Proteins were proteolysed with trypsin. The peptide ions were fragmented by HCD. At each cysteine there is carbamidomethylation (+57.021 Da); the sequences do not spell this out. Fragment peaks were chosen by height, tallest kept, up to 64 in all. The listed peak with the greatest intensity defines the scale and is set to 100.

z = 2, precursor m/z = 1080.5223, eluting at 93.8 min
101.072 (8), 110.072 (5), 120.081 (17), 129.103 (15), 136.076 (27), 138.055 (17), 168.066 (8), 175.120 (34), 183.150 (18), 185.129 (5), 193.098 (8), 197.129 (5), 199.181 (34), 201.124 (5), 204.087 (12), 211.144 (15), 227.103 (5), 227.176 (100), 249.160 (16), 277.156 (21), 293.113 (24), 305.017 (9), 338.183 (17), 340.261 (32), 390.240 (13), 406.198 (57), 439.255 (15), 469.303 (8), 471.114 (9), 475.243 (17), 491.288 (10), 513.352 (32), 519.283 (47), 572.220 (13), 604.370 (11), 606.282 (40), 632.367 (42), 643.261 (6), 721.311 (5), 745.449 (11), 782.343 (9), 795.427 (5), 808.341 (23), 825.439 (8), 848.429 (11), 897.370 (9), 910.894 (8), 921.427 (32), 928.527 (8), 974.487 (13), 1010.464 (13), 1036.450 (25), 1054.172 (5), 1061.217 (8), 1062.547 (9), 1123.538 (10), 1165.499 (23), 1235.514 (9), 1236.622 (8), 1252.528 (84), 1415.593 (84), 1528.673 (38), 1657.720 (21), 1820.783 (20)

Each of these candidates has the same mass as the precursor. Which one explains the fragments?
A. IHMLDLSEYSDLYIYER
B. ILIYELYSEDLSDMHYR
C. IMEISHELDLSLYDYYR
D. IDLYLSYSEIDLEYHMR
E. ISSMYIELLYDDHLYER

The answer is B.

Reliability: secure, 99%
Peak identities: imm. H = 110.072; imm. Y = 136.076; y1 = 175.120; a2 = 199.181; internal LS = 201.124; b2 = 227.176; internal IY-CO = 249.160; internal IY = 277.156; internal YE = 293.113; y2 = 338.183; b3 = 340.261; internal LIY = 390.240; internal IYE = 406.198; y3 = 475.243; internal LIYE = 519.283; a5 = 604.370; y4 = 606.282; b5 = 632.367; y5 = 721.311; b6 = 745.449; y6 = 808.341; y14^2 = 910.894; y7 = 921.427; y8 = 1036.450; y9 = 1165.499; y10 = 1252.528; y11 = 1415.593; y12 = 1528.673; y13 = 1657.720; y14 = 1820.783